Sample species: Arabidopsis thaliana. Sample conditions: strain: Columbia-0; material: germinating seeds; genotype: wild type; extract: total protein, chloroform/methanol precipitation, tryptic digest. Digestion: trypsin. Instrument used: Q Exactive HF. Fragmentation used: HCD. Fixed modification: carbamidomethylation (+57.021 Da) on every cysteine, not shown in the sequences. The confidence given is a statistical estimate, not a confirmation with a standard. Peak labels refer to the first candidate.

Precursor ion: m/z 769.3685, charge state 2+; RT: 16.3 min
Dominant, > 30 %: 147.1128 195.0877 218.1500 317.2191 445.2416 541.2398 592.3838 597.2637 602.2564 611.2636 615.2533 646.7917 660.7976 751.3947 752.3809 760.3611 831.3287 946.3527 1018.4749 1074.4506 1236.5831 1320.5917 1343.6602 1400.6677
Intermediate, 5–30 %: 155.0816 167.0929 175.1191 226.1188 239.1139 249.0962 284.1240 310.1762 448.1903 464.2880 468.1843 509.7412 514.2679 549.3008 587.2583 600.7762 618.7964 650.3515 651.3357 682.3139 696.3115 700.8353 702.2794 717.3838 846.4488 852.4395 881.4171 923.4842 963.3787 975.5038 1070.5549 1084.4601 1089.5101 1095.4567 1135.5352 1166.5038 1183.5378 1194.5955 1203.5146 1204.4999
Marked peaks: {"y1": 147.1128, "y2": 218.1500, "y3": 317.2191, "y4": 464.2880, "y5": 592.3838, "y8": 923.4842, "y9": 1070.5549, "y12": 1343.6602, "y13": 1400.6677, "y13++": 700.8353, "b2": 195.0877, "b5": 468.1843, "b6": 615.2533, "b7": 702.2794, "b8": 831.3287, "b9": 946.3527, "b10": 1074.4506, "b11++": 611.2636, "b12": 1320.5917, "b12++": 660.7976, "b13++": 696.3115, "b11-H2O": 1203.5146, "b11-NH3": 1204.4999, "b11-H2O++": 602.2564, "a2": 167.0929, "a6": 587.2583, "precursor-H2O++": 760.3611}
Proposed peptides:
#1 HGGSEFSEDKFVAK, probability 99%
Modifications: none; Calculated monoisotopic mass: 1536.7209 Da; Cleavages seen: 11 of 13; Neutral mass: 1536.722 Da